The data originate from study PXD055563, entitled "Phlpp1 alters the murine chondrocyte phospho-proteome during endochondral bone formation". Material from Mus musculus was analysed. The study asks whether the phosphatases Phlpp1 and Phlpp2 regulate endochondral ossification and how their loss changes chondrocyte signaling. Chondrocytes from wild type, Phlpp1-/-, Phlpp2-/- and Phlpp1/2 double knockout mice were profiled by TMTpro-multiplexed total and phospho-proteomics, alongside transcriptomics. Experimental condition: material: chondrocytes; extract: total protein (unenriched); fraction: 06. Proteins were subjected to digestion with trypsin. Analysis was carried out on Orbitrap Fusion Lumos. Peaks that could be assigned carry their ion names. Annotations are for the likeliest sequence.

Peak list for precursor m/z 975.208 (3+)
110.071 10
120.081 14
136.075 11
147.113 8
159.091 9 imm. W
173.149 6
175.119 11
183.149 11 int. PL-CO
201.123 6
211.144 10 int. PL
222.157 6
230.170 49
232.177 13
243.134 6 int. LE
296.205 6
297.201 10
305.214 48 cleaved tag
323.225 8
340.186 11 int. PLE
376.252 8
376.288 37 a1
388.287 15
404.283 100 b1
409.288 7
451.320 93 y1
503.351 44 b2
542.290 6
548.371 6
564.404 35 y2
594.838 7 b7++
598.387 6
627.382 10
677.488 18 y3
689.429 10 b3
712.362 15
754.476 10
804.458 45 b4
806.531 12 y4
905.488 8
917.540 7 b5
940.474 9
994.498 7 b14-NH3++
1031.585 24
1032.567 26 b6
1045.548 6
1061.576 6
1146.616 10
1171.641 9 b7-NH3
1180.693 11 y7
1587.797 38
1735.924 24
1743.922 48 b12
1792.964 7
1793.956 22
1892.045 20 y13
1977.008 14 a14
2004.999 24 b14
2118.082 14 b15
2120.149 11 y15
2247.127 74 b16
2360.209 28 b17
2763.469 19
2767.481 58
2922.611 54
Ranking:
  (+304.21)-VVWDLDRPLETDC(+57.02)TLELLK(+304.21) (confidence 0.99)
Modifications: a TMTpro tag on the N-terminus, carbamidomethylation on C13 and a TMTpro tag on K19 | Monoisotopic mass: 2922.6022 Da | Share of listed intensity explained: 60% | Source protein: Threonine--tRNA ligase 1, cytoplasmic (Tars1, Q9D0R2) | Protein's organism: Mus musculus | Observed mass: 2922.602 Da | Stretches of unproven order: P8-D12, C13-T14